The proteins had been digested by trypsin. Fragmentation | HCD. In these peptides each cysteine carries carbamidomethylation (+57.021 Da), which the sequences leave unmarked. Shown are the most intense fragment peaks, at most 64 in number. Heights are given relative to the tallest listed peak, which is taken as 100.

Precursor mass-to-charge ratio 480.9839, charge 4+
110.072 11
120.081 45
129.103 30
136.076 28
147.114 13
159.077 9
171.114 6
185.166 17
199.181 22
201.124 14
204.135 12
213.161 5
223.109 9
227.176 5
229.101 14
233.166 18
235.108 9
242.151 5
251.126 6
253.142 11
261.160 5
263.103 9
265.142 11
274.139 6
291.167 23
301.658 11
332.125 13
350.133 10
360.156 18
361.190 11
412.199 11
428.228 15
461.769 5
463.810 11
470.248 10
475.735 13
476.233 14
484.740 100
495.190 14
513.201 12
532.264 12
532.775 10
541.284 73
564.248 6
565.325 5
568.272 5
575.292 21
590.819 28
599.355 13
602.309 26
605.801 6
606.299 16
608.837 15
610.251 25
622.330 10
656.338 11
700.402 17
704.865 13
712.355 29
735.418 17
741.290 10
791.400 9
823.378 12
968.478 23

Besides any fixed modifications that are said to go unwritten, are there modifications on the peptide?
No, there is none to report.

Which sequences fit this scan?
  FDSYPMVLGAQHFHSGK [99%]

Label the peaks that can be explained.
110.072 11 imm H
120.081 45 imm F
129.103 30 y1-H2O
136.076 28 imm Y
147.114 13 y1
159.077 9 unknown
171.114 6 int. LG
185.166 17 int. VL-CO
199.181 22 unknown
201.124 14 unknown
204.135 12 y2
213.161 5 int. VL
223.109 9 unknown
227.176 5 unknown
229.101 14 int. PM
233.166 18 unknown
235.108 9 a2
242.151 5 int. LGA
251.126 6 unknown
253.142 11 unknown
261.160 5 unknown
263.103 9 b2
265.142 11 unknown
274.139 6 y3-NH3
291.167 23 y3
301.658 11 unknown
332.125 13 b3-H2O
350.133 10 b3
360.156 18 unknown
361.190 11 y10+++
412.199 11 y7-NH3++
428.228 15 y4
461.769 5 unknown
463.810 11 unknown
470.248 10 y13+++
475.735 13 y9-H2O++
476.233 14 y9-NH3++
484.740 100 y9++
495.190 14 b4-H2O
513.201 12 b4
532.264 12 unknown
532.775 10 y10-NH3++
541.284 73 y10++
564.248 6 unknown
565.325 5 unknown
568.272 5 unknown
575.292 21 y5
590.819 28 y11++
599.355 13 unknown
602.309 26 unknown
605.801 6 unknown
606.299 16 unknown
608.837 15 unknown
610.251 25 b5
622.330 10 unknown
656.338 11 y12++
700.402 17 unknown
704.865 13 y13++
712.355 29 y6
735.418 17 unknown
741.290 10 b6
791.400 9 unknown
823.378 12 y7-NH3
968.478 23 y9

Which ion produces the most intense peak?
m/z 484.740 is y9++: the last 9 residues (GAQHFHSGK), charge 2+.